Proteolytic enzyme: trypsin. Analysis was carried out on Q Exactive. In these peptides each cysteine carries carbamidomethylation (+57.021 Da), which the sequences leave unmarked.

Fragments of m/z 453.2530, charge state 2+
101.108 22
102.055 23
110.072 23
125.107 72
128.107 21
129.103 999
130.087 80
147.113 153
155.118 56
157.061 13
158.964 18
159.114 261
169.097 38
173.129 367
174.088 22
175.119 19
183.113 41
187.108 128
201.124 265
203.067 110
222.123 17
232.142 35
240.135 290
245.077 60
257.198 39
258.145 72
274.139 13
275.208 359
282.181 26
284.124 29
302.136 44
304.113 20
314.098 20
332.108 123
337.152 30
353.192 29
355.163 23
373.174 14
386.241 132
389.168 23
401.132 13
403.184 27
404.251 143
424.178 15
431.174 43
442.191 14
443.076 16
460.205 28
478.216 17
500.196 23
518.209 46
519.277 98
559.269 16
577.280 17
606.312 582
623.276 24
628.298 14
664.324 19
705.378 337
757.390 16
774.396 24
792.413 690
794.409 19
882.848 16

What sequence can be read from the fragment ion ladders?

A neutral mass of 904.491 Da follows from the precursor at m/z 453.2530 with charge 2+.

The y-ion series, read from the C-terminus, with a start of 19.018 (water plus a proton):
y1 147.113: +128.095 = K
y2 275.208: +128.095 = K
y3 404.251: +129.043 = E
y4 519.277: +115.026 = D
y5 606.312: +87.035 = S
y6 705.378: +99.066 = V
y7 792.413: +87.035 = S
Step from the final y ion to the whole peptide (MH+): 113.09 = L/I

Sequence matched: LSVSDEKK (theoretical mass 904.487 Da). The steps do not tell L from I, so the letters chosen there are not shown by the ladders.

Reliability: very strong, 99%
Explained peaks: 101.108 = immonium K, 102.055 = immonium E, 129.103 = y1-H2O, 130.087 = y1-NH3, 147.113 = y1, 159.114 = internal SV-CO, 169.097 = internal SV-H2O, 173.129 = a2, 183.113 = b2-H2O, 187.108 = internal SV, 201.124 = b2, 203.067 = internal SD, 240.135 = internal EK-H2O, 245.077 = internal DE, 257.198 = y2-H2O, 258.145 = internal EK, 274.139 = internal SVS, 275.208 = y2, 282.181 = b3-H2O, 284.124 = internal VSD-H2O, 302.136 = internal VSD, 314.098 = internal SDE-H2O, 332.108 = internal SDE, 353.192 = y6++, 355.163 = internal DEK-H2O, 373.174 = internal DEK, 386.241 = y3-H2O, 389.168 = internal SVSD, 404.251 = y3, 431.174 = internal VSDE, 460.205 = internal SDEK, 519.277 = y4, 606.312 = y5, 705.378 = y6, 774.396 = y7-H2O, 792.413 = y7